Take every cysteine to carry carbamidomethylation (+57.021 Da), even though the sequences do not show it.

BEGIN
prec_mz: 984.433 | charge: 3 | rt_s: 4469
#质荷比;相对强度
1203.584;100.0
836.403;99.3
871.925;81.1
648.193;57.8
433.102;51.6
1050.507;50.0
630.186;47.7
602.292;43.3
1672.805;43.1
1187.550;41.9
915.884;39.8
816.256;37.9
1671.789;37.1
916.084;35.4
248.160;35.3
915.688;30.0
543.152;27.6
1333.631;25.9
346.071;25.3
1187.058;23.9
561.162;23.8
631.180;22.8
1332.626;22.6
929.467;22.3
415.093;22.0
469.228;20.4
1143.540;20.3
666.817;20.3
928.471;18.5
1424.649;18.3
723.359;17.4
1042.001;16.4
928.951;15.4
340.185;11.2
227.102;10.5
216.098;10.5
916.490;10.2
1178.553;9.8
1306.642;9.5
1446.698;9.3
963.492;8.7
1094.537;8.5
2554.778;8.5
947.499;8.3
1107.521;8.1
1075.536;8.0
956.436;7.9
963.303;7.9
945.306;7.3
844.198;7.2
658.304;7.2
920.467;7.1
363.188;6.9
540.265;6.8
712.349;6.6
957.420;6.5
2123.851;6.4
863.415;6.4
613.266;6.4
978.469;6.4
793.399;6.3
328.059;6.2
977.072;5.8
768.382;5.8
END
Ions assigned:
| m/z | ion |
|---|---|
| 248.160 | y2+ +TK |
| 363.188 | y3+ +D |
| 1203.584 | y10+ |
| 602.292 | y10++ |
| 1332.626 | y11+ +E |
| 666.817 | y11++ |
| 723.359 | y12++ +I |
| 1671.789 | y14+ +PE |
| 836.403 | y14++ |
| 871.925 | y15++ +A |
| 928.471 | y16++ +I |
| 1050.507 | y18++ +ED |
| 1143.540 | y19++ +W |
| 1187.058 | y20++ +S |
| 929.467 | y8-NH3+ |
| 658.304 | y11-NH3++ |
| 863.415 | y15-NH3++ |
| 1042.001 | y18-NH3++ |
| 1178.553 | y20-NH3++ |
| 561.162 | b5-NH3+ |
| 648.193 | b6-NH3+ |
| 216.098 | SQ internal |
| 227.102 | PE internal |
| 340.185 | PEI internal |
| 469.228 | PEIE internal |
| 1187.550 | y20++ isotope |
| 1333.631 | y11+ isotope |
| 1672.805 | y14+ isotope |
Assignment: CSDSQSWEDIAPEIEPCAENRLDTK isolated at M+1
Match probability: 80%
Next best: CSDSQ[Deamidated]SWEDIAPEIEPCAENRLDTK (prob. 5%)
Protein's organism: Homo sapiens
Neutral mass: 2950.277 Da (M+1 peak)

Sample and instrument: In terms of species, the sample is from Homo sapiens. Sample details: strain: U2OS; treatment: untreated; time: 0 h; extract: His10-SUMO-2 conjugate purification (denaturing). The digestion used trypsin. These are HCD spectra.